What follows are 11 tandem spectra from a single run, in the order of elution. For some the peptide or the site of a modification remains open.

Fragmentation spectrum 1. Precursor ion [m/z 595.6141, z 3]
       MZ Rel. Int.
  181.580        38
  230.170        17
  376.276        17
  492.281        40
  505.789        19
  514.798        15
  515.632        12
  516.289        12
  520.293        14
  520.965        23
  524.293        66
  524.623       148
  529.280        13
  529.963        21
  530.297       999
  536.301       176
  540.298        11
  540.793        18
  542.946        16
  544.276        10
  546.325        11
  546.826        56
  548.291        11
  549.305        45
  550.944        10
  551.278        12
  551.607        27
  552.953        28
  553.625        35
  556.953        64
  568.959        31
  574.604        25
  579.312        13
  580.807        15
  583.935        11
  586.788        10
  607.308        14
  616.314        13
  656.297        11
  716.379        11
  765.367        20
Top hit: (tmt)-MNS(ph)SNRRSS(ph)K(tmt) (prob. 25%) / (tmt)-MNS(ph)SNRRS(ph)SK(tmt) (prob. 25%) / (tmt)-MNSS(ph)NRRSS(ph)K(tmt) (prob. 10%) / (tmt)-MNSS(ph)NRRS(ph)SK(tmt) (prob. 10%)
The site of the modification is ambiguous.
Observed mass: 1783.820 Da
Ions assigned (first sequence): 376.28 [y(1)]; 544.28 [b(3)-H3PO4]; 529.28 [b(7)-H3PO4(2+)]; 656.30 [b(9)-H3PO4(2+)]; 230.17 [tag ion]

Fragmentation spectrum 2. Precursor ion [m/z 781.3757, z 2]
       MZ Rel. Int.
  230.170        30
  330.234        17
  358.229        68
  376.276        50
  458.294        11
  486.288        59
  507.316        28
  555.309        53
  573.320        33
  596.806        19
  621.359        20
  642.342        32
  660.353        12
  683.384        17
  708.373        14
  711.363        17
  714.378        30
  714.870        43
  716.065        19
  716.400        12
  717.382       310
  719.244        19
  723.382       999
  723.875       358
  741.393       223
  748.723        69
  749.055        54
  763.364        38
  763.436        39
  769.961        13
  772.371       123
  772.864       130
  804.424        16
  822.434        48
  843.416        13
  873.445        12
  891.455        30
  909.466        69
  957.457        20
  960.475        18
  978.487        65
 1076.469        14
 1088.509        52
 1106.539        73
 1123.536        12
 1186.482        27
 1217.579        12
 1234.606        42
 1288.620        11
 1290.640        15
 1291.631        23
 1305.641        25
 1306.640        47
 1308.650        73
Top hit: (tmt)-QQSSS(ph)NNMK(tmt) (prob. 45%) / (tmt)-QQS(ph)SSNNMK(tmt) (prob. 30%) / (tmt)-QQSS(ph)SNNMK(tmt) (prob. 25%)
The site of the modification is ambiguous.
Protein's organism: Plasmodium falciparum; Observed mass: 1560.737 Da
Ions assigned (first sequence): 376.28 [y(1)]; 507.32 [y(2)]; 621.36 [y(3)]; 1076.47 [y(7)]; 358.23 [b(1)]; 486.29 [b(2)]; 573.32 [b(3)]; 660.35 [b(4)]; 1186.48 [b(8)]; 804.42 [y(5)-H3PO4]; 891.46 [y(6)-H3PO4]; 978.49 [y(7)-H3PO4]; 1106.54 [y(8)-H3PO4]; 555.31 [b(3)-H2O]; 642.34 [b(4)-H2O]; 843.42 [b(6)-H3PO4]; 957.46 [b(7)-H3PO4]; 1088.51 [b(8)-H3PO4]; 330.23 [a(1)]; 458.29 [a(2)]; 772.37 [prec-H2O(2+)]; 772.86 [prec-NH3(2+)]; 230.17 [tag ion]

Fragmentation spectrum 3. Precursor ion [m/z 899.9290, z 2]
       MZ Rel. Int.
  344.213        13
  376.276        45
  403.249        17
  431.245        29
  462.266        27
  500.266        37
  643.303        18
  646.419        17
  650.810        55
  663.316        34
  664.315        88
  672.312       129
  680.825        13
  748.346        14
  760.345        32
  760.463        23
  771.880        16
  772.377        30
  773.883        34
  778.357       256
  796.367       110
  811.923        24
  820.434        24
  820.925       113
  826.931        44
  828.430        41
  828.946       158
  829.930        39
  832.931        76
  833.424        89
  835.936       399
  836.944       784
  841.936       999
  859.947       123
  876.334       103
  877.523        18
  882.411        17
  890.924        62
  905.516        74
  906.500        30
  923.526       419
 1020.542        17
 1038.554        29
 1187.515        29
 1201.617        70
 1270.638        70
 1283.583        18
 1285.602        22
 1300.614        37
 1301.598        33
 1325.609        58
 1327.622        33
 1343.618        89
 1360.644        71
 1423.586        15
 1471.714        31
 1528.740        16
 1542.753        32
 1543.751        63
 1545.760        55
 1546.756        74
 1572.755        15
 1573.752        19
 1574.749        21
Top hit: (tmt)-GGSS(ph)YDYNNRK(tmt) (prob. 98%)
Precursor error: -1.0 ppm; Protein's organism: Plasmodium falciparum; Observed mass: 1797.843 Da
Ions assigned: 376.28 [y(1)]; 646.42 [y(3)]; 760.46 [y(4)]; 923.53 [y(5)]; 462.27 [y(5)(2+)]; 1038.55 [y(6)]; 1201.62 [y(7)]; 344.21 [b(2)]; 431.25 [b(3)]; 876.33 [b(6)]; 1423.59 [b(10)]; 906.50 [y(5)-NH3]; 1020.54 [y(6)-H2O]; 1270.64 [y(8)-H3PO4]; 500.27 [b(4)-H3PO4]; 778.36 [b(6)-H3PO4]; 1325.61 [b(10)-H3PO4]; 403.25 [a(3)]; 890.92 [prec-H2O(2+)]

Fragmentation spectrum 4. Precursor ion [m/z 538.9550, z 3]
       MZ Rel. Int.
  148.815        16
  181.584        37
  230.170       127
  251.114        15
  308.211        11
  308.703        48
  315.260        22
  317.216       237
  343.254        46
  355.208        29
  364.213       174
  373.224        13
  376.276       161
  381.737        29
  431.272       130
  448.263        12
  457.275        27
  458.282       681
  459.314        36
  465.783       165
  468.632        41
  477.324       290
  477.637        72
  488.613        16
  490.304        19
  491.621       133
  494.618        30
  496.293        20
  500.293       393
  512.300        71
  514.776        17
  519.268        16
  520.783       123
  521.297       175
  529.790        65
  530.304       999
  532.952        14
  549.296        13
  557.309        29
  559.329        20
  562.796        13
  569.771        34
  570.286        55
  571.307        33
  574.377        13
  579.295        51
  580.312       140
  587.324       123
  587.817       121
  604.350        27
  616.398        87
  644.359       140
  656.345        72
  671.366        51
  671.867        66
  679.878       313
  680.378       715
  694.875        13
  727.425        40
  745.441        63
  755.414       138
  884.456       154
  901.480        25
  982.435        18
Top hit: (tmt)-LDES(ph)VERTK(tmt) (prob. 99%)
Precursor error: +0.0 ppm; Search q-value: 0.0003; Protein's organism: Plasmodium falciparum; Observed mass: 1613.843 Da
Ions assigned: 376.28 [y(1)]; 477.32 [y(2)]; 317.22 [y(3)(2+)]; 381.74 [y(4)(2+)]; 431.27 [y(5)(2+)]; 514.78 [y(6)(2+)]; 579.30 [y(7)(2+)]; 343.25 [b(1)]; 458.28 [b(2)]; 587.32 [b(3)]; 982.44 [b(6)]; 569.77 [b(7)(2+)]; 459.31 [y(2)-H2O]; 616.40 [y(3)-NH3]; 308.21 [y(3)-H2O(2+)]; 308.70 [y(3)-NH3(2+)]; 745.44 [y(4)-NH3]; 373.22 [y(4)-NH3(2+)]; 465.78 [y(6)-H3PO4(2+)]; 530.30 [y(7)-H3PO4(2+)]; 570.29 [y(7)-H2O(2+)]; 587.82 [y(8)-H3PO4(2+)]; 656.35 [b(4)-H3PO4]; 755.41 [b(5)-H3PO4]; 884.46 [b(6)-H3PO4]; 520.78 [b(7)-H3PO4(2+)]; 571.31 [b(8)-H3PO4(2+)]; 315.26 [a(1)]; 559.33 [a(3)]; 532.95 [prec-H2O(3+)]; 230.17 [tag ion]

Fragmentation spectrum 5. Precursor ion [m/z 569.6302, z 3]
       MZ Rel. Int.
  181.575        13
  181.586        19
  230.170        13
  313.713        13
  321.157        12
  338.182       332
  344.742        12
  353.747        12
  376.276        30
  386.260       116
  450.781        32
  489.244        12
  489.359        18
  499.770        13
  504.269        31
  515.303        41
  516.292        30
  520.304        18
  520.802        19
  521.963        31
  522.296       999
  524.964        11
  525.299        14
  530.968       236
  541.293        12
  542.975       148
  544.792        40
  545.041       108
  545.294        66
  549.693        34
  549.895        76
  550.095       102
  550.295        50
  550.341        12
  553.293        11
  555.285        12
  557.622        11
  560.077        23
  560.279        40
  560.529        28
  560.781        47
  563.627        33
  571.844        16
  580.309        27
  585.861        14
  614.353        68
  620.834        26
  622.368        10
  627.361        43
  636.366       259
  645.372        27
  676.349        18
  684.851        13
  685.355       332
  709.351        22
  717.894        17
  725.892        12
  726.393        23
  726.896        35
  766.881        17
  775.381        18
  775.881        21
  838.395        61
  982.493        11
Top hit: (tmt)-K(tmt)TT(ph)EEIEYR (prob. 90%) / (tmt)-K(tmt)T(ph)TEEIEYR (prob. 10%)
The site of the modification is ambiguous.
Precursor error: -0.3 ppm; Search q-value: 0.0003; Protein's organism: Plasmodium falciparum; Observed mass: 1705.869 Da
Ions assigned (first sequence): 338.18 [y(2)]; 580.31 [y(4)]; 709.35 [y(5)]; 838.40 [y(6)]; 344.74 [b(2)(2+)]; 499.77 [b(4)(2+)]; 620.83 [b(6)(2+)]; 685.36 [b(7)(2+)]; 766.88 [b(8)(2+)]; 321.16 [y(2)-NH3]; 386.26 [b(3)-H3PO4(2+)]; 450.78 [b(4)-H3PO4(2+)]; 515.30 [b(5)-H3PO4(2+)]; 555.29 [b(5)-H2O(2+)]; 571.84 [b(6)-H3PO4(2+)]; 636.37 [b(7)-H3PO4(2+)]; 676.35 [b(7)-H2O(2+)]; 717.89 [b(8)-H3PO4(2+)]; 563.63 [prec-H2O(3+)]; 230.17 [tag ion]

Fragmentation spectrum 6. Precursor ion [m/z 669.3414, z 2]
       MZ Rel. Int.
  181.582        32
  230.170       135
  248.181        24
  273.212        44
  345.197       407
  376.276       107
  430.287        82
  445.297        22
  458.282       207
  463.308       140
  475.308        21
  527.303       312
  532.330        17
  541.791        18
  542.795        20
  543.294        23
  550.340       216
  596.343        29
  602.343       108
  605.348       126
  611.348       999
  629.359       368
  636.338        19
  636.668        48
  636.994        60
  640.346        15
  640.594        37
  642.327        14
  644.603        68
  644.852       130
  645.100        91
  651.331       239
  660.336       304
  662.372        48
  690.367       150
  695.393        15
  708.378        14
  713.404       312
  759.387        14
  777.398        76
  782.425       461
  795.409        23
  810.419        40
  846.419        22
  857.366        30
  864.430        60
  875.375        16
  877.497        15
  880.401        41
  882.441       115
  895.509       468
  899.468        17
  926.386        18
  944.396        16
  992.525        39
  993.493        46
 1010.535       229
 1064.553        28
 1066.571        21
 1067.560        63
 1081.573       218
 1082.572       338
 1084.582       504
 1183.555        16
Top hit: (tmt)-DIS(ph)YSSK(tmt) (prob. 99%)
Precursor error: +0.1 ppm; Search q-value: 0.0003; Protein's organism: Plasmodium falciparum; Observed mass: 1336.668 Da
Ions assigned: 376.28 [y(1)]; 463.31 [y(2)]; 550.34 [y(3)]; 713.40 [y(4)]; 880.40 [y(5)]; 993.49 [y(6)]; 345.20 [b(1)]; 458.28 [b(2)]; 875.38 [b(5)]; 445.30 [y(2)-H2O]; 532.33 [y(3)-H2O]; 695.39 [y(4)-H2O]; 782.43 [y(5)-H3PO4]; 895.51 [y(6)-H3PO4]; 527.30 [b(3)-H3PO4]; 690.37 [b(4)-H3PO4]; 777.40 [b(5)-H3PO4]; 857.37 [b(5)-H2O]; 864.43 [b(6)-H3PO4]; 944.40 [b(6)-H2O]; 430.29 [a(2)]; 660.34 [prec-H2O(2+)]; 230.17 [tag ion]

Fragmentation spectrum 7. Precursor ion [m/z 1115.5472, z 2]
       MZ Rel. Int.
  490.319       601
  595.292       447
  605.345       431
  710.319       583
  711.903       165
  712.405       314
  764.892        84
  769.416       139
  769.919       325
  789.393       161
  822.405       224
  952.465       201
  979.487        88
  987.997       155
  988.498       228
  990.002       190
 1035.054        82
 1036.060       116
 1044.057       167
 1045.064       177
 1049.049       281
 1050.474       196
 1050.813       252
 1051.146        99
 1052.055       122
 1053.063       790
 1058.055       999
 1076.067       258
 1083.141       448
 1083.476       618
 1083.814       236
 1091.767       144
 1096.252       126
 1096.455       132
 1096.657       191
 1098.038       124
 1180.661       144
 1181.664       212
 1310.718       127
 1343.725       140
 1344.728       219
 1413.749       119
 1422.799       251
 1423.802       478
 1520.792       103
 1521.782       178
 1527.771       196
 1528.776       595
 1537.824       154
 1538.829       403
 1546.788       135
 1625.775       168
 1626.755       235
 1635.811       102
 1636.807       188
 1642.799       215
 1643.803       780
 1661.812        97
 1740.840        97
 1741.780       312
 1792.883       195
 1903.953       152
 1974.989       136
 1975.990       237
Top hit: (tmt)-YSDDIK(tmt)YS(ph)DDNK(tmt) (prob. 99%)
Precursor error: -0.6 ppm; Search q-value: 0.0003; Protein's organism: Plasmodium falciparum; Observed mass: 2229.080 Da
Ions assigned: 490.32 [y(2)]; 605.35 [y(3)]; 1635.81 [y(9)]; 595.29 [b(3)]; 710.32 [b(4)]; 1180.66 [b(6)]; 1343.73 [b(7)]; 789.39 [y(5)-H3PO4]; 952.47 [y(6)-H3PO4]; 1422.80 [y(8)-H3PO4]; 711.90 [y(8)-H3PO4(2+)]; 1537.82 [y(9)-H3PO4]; 769.42 [y(9)-H3PO4(2+)]; 1527.77 [b(9)-H3PO4]; 1642.80 [b(10)-H3PO4]; 1344.73 [b(7) M+1]; 1636.81 [y(9) M+1]

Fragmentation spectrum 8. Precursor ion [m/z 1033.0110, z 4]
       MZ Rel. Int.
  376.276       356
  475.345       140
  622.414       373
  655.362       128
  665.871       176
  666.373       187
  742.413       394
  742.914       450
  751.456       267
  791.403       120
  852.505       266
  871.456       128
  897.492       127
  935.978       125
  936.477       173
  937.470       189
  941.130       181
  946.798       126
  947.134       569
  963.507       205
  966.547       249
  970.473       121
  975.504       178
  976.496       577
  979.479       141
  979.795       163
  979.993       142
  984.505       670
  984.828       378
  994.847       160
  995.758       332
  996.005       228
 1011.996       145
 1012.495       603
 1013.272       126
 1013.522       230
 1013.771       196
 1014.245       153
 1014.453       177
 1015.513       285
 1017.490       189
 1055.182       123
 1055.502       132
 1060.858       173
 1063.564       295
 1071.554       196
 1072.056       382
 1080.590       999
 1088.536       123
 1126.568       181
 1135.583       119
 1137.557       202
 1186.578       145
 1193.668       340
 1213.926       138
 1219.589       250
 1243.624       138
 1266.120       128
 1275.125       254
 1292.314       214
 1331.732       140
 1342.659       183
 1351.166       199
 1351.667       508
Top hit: (tmt)-ENIS(ph)IEK(tmt)NDEEESAIQNTSEHINNTEFVK(tmt) (prob. 99%)
Precursor error: +0.1 ppm; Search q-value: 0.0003; Protein's organism: Plasmodium falciparum; Observed mass: 4128.015 Da
Ions assigned: 376.28 [y(1)]; 475.35 [y(2)]; 622.41 [y(3)]; 751.46 [y(4)]; 852.51 [y(5)]; 966.55 [y(6)]; 1080.59 [y(7)]; 1193.67 [y(8)]; 665.87 [y(9)(2+)]; 1088.54 [y(24)(3+)]; 1219.59 [y(27)(3+)]; 791.40 [b(9)(2+)]; 1063.56 [y(7)-NH3]; 936.48 [y(14)-H2O(2+)]; 1072.06 [y(17)-H2O(2+)]; 1266.12 [y(20)-NH3(2+)]; 655.36 [b(4)-H3PO4]; 897.49 [b(6)-H3PO4]; 742.41 [b(9)-H3PO4(2+)]; 871.46 [b(11)-H3PO4(2+)]; 935.98 [b(12)-H3PO4(2+)]; 1071.55 [b(15)-H3PO4(2+)]; 1135.58 [b(16)-H3PO4(2+)]; 1351.17 [b(20)-H3PO4(2+)]; 666.37 [y(9)(2+) M+1]; 742.91 [b(9)-H3PO4(2+) M+1]; 1351.67 [b(20)-H3PO4(2+) M+1]

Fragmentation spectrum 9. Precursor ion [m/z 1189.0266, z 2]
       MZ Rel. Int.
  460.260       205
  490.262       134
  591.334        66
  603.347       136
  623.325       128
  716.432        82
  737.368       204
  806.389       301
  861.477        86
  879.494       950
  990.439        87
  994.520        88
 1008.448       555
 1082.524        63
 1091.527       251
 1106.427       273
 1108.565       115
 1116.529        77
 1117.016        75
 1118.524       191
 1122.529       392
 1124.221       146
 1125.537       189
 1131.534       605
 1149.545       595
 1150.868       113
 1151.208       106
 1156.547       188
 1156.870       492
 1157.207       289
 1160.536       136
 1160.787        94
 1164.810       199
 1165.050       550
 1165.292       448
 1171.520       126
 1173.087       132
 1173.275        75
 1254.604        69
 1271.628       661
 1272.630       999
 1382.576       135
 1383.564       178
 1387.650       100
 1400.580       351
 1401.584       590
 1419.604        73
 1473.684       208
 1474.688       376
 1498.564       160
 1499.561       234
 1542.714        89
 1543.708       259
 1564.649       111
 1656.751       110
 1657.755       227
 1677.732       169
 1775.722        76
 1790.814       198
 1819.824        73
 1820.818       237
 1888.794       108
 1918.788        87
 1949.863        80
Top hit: (tmt)-TEYNS(ph)SDYNDYIISVER (prob. 95%)
Precursor error: +1.0 ppm; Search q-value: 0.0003; Protein's organism: Plasmodium falciparum; Observed mass: 2376.039 Da
Ions assigned: 490.26 [y(4)]; 603.35 [y(5)]; 716.43 [y(6)]; 879.49 [y(7)]; 994.52 [y(8)]; 1108.57 [y(9)]; 1271.63 [y(10)]; 1473.68 [y(12)]; 460.26 [b(2)]; 623.33 [b(3)]; 737.37 [b(4)]; 1106.43 [b(7)]; 1498.56 [b(10)]; 861.48 [y(7)-H2O]; 1254.60 [y(10)-NH3]; 1542.71 [y(13)-H3PO4]; 1656.75 [y(14)-H3PO4]; 1819.82 [y(15)-H3PO4]; 806.39 [b(5)-H3PO4]; 1008.45 [b(7)-H3PO4]; 1171.52 [b(8)-H3PO4]; 1400.58 [b(10)-H3PO4]; 1272.63 [y(10) M+1]; 1401.58 [b(10)-H3PO4 M+1]; 1499.56 [b(10) M+1]

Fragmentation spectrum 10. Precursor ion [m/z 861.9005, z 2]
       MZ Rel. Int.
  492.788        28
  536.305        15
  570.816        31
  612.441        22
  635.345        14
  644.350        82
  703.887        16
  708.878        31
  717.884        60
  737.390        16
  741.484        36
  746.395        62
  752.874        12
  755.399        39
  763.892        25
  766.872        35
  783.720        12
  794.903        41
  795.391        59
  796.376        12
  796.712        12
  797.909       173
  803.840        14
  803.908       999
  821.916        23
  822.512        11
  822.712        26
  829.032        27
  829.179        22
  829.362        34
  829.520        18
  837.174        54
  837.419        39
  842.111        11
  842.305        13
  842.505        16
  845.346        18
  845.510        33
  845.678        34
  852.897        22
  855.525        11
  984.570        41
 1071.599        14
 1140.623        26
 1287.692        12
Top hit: (tmt)-RLIENESS(ph)FFGD (prob. 98%)
Precursor error: -0.0 ppm; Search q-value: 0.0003; Protein's organism: Plasmodium falciparum; Observed mass: 1721.786 Da
Ions assigned: 612.44 [b(3)]; 741.48 [b(4)]; 855.53 [b(5)]; 984.57 [b(6)]; 492.79 [b(6)(2+)]; 1071.60 [b(7)]; 536.31 [b(7)(2+)]; 766.87 [b(10)(2+)]; 795.39 [b(11)(2+)]; 1140.62 [b(8)-H3PO4]; 570.82 [b(8)-H3PO4(2+)]; 1287.69 [b(9)-H3PO4]; 644.35 [b(9)-H3PO4(2+)]; 717.88 [b(10)-H3PO4(2+)]; 746.40 [b(11)-H3PO4(2+)]; 852.90 [prec-H2O(2+)]

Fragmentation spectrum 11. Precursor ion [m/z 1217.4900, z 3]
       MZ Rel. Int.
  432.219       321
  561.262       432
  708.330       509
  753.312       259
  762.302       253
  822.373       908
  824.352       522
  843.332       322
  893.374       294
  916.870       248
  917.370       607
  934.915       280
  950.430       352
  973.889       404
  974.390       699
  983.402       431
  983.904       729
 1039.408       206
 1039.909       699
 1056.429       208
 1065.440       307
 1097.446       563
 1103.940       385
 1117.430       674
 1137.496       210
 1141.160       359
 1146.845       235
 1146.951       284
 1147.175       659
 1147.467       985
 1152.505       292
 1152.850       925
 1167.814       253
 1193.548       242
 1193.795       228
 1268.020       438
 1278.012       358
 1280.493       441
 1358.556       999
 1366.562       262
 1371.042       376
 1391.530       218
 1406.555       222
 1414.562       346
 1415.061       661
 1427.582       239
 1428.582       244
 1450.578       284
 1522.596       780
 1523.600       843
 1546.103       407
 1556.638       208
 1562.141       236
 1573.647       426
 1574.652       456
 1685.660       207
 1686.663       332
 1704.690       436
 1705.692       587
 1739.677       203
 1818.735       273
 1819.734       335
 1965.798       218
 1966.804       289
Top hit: (tmt)-S(ph)QNNASGENFSQMNFYNQYS(ph)GANFEQER (prob. 60%) / (tmt)-S(ph)QNNASGENFSQMNFYNQY(ph)SGANFEQER (prob. 40%)
The site of the modification is ambiguous.
Protein's organism: Plasmodium falciparum; Observed mass: 3649.448 Da
Ions assigned (first sequence): 432.22 [y(3)]; 561.26 [y(4)]; 708.33 [y(5)]; 822.37 [y(6)]; 950.43 [y(8)]; 1117.43 [y(9)]; 1280.49 [y(10)]; 1522.60 [y(12)]; 1685.66 [y(13)]; 843.33 [y(13)(2+)]; 916.87 [y(14)(2+)]; 973.89 [y(15)(2+)]; 1039.41 [y(16)(2+)]; 1146.95 [y(18)(2+)]; 753.31 [b(4)]; 824.35 [b(5)]; 1097.45 [b(8)]; 1358.56 [b(10)]; 1573.65 [b(12)]; 1704.69 [b(13)]; 1818.74 [b(14)]; 1965.80 [b(15)]; 1391.53 [y(11)-NH3]; 893.37 [b(6)-H2O]; 1427.58 [b(11)-H2O]; 1686.66 [b(13)-H2O]; 974.39 [y(15)(2+) M+1]; 1428.58 [b(11)-H2O M+1]; 1523.60 [y(12) M+1]; 1574.65 [b(12) M+1]; 1705.69 [b(13) M+1]; 1819.73 [b(14) M+1]; 1966.80 [b(15) M+1]

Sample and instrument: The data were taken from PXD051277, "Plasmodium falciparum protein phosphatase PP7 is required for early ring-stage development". The sample was prepared from Plasmodium falciparum 3D7. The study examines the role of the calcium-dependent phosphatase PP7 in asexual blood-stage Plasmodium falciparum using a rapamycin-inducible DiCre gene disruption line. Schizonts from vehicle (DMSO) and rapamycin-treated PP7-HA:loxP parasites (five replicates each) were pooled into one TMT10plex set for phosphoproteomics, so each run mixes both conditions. Sample details: strain: 3D7 DiCre PP7-HA:loxP; material: schizonts (saponin-lysed parasite pellet); medium: RPMI 1640 with Albumax II in human erythrocytes; extract: SMOAC phosphopeptide enrichment, basic reversed-phase fractionation; tmt channels: vehicle (DMSO) vs rapamycin-induced PP7 disruption, 5 each; fraction: fraction 4. Protein cleavage by trypsin. Mass spectrometer Orbitrap Eclipse, fragmentation CID.